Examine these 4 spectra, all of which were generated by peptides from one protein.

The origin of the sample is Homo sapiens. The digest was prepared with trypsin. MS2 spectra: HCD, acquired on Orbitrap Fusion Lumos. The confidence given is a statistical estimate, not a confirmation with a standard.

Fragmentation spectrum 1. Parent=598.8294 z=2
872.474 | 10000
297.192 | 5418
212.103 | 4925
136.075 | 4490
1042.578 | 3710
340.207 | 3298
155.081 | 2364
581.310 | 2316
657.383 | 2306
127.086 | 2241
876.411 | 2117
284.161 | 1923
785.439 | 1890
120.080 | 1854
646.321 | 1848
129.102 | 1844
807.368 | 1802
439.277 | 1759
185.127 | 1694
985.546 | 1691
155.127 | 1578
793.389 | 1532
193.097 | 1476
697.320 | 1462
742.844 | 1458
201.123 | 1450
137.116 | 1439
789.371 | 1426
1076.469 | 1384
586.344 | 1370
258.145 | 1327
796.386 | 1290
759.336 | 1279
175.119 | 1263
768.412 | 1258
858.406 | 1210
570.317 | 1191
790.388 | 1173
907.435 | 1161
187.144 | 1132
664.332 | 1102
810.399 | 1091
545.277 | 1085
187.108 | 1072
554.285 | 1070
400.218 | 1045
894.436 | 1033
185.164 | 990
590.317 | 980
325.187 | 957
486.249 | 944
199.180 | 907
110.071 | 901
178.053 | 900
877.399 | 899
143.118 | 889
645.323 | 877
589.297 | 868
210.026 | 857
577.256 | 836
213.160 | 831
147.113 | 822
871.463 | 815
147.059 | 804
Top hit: GPGLSQAFVGQK[Label:13C(6)15N(2)]
Certainty: very strong, 99%
Runners-up: none
Explained peaks:
155.127: y1
340.207: y3
439.277: y4
586.344: y5
657.383: y6
785.439: y7
872.474: y8
985.546: y9
1042.578: y10
570.317: y11++
155.081: b2
212.103: b3
325.187: b4
137.116: y1-H2O
768.412: y7-NH3
127.086: a2
297.192: a4
590.317: p-NH3++
258.145: GLS internal
400.218: LSQA internal
120.080: imm F

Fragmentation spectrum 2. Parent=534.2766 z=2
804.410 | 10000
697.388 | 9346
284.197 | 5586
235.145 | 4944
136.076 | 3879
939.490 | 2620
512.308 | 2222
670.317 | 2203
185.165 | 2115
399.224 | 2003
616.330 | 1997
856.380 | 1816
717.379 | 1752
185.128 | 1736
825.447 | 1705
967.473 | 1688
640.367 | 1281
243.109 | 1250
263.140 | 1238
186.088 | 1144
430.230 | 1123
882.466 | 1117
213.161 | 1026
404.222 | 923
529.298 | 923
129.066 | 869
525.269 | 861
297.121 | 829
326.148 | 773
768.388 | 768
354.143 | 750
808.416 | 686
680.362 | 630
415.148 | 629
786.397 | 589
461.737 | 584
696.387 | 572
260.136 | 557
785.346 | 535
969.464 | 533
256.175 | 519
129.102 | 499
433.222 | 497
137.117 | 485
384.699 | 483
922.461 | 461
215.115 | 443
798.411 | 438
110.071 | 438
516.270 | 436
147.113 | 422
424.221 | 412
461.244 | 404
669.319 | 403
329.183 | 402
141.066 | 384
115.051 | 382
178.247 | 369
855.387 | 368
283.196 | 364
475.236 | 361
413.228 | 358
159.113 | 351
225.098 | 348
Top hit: GAGGQGQLDVR[Label:13C(6)15N(4)]
Certainty: very strong, 99%
Runners-up: none
Explained peaks:
185.128: y1
284.197: y2
399.224: y3
512.308: y4
640.367: y5
697.388: y6
825.447: y7
413.228: y7++
882.466: y8
939.490: y9
129.066: b2
186.088: b3
243.109: b4
680.362: y6-NH3
808.416: y7-NH3
404.222: y7-H2O++
433.222: y8-NH3++
922.461: y9-NH3
461.244: y9-H2O++
461.737: y9-NH3++
225.098: b4-H2O
354.143: b5-NH3
215.115: a4
525.269: p-H2O++
115.051: GG internal

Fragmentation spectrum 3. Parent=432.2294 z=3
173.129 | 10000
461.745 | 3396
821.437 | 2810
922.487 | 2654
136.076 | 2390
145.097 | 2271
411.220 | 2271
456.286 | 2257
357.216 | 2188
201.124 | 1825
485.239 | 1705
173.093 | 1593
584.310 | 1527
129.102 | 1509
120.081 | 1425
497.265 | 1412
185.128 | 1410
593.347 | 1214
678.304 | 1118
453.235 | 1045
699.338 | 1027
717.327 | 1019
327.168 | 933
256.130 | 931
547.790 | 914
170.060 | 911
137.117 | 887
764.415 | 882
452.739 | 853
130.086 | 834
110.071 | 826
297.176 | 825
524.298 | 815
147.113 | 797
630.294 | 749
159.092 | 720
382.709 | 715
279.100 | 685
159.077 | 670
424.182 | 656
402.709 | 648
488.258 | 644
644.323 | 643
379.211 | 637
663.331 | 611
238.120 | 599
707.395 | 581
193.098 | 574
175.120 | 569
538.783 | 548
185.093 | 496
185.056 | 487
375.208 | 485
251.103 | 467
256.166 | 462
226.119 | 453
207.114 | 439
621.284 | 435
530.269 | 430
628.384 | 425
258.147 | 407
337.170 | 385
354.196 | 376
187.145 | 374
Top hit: SLTATGGNHVTAR[Label:13C(6)15N(4)]
Certainty: very strong, 99%
Runners-up: none
Explained peaks:
185.128: y1
256.166: y2
357.216: y3
456.286: y4
593.347: y5
297.176: y5++
707.395: y6
354.196: y6++
764.415: y7
382.709: y7++
821.437: y8
411.220: y8++
922.487: y9
461.745: y9++
497.265: y10++
547.790: y11++
201.124: b2
402.709: y8-NH3++
452.739: y9-H2O++
453.235: y9-NH3++
488.258: y10-H2O++
538.783: y11-H2O++
173.129: a2
145.097: TA-CO internal
159.077: TG internal
173.093: TA internal
110.071: imm H

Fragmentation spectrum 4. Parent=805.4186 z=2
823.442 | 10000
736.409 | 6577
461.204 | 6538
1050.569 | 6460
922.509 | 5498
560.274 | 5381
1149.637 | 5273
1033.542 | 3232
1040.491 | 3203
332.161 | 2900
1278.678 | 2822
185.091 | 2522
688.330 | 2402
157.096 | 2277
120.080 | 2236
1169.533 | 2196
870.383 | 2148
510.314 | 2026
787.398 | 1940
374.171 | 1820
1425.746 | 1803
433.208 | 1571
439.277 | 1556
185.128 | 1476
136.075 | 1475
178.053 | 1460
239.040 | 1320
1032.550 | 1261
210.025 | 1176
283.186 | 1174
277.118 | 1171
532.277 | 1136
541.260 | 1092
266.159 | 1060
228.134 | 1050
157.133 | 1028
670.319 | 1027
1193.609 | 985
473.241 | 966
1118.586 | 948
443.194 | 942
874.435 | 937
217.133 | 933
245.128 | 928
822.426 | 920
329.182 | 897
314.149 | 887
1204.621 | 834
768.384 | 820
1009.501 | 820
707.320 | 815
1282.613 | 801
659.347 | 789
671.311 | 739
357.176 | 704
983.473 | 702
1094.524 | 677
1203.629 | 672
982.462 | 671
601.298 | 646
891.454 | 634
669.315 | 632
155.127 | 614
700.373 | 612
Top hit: SPFEVQVSPEAGVQK[Label:13C(6)15N(2)]
Certainty: very strong, 99%
Runners-up: none
Explained peaks:
155.127: y1
283.186: y2
439.277: y4
510.314: y5
736.409: y7
823.442: y8
922.509: y9
1050.569: y10
1149.637: y11
1278.678: y12
1425.746: y13
185.091: b2
332.161: b3
461.204: b4
560.274: b5
688.330: b6
787.398: b7
874.435: b8
266.159: y2-NH3
1032.550: y10-H2O
1033.542: y10-NH3
314.149: b3-H2O
443.194: b4-H2O
670.319: b6-H2O
157.096: a2
433.208: a4
532.277: a5
217.133: PF-CO internal
228.134: VQ internal
245.128: PF internal
277.118: FE internal
357.176: EVQ internal
374.171: PFE internal
473.241: PFEV internal
601.298: PFEVQ internal
120.080: imm F

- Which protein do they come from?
  Filamin-C (FLNC, Q14315).